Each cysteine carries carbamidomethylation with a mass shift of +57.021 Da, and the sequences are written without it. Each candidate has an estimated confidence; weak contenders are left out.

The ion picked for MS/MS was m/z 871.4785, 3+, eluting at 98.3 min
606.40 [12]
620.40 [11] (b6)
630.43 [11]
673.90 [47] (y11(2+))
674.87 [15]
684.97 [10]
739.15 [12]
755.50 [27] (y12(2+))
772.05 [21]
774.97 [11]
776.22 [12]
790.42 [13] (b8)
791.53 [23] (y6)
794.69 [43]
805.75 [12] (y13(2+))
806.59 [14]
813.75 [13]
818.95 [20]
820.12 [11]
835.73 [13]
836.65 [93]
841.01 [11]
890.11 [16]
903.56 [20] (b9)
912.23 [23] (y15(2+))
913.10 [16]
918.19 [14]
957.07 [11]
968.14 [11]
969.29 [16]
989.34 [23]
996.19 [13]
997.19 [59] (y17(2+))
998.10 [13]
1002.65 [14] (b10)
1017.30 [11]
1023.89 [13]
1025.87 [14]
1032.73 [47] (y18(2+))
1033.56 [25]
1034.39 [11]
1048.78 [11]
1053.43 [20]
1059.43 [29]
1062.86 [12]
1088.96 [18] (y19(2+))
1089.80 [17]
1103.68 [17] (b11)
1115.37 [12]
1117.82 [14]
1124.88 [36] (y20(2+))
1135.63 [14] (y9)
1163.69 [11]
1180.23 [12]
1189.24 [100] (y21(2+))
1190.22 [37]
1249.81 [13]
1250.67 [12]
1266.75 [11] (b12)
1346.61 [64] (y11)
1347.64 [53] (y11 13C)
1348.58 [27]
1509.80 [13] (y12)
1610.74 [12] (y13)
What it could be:
* VK(+8.01)EALAGLLVTYPNSQEAENWK(+8.01)K(+8.01)	high
Mods: a heavy SILAC label on K2, a heavy SILAC label on K22 and a heavy SILAC label on K23; Calculated mass: 2611.4072 Da; Mass error: +2.5 ppm; Share of listed intensity explained: 46%; Cleavages seen: 12 of 22; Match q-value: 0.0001; Taxon: Homo sapiens; Observed mass: 2611.414 Da; Residues the ladder does not order: V1-K2, G7-L8, P13-N14, S15-E17, A18-K23

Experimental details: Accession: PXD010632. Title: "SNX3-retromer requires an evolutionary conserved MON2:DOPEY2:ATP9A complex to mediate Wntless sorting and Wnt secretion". The sample derives from Homo sapiens. Protease for the digest: trypsin. Run on LTQ Orbitrap Velos, fragmented with CID. Fragment tolerance: 0.5 m/z.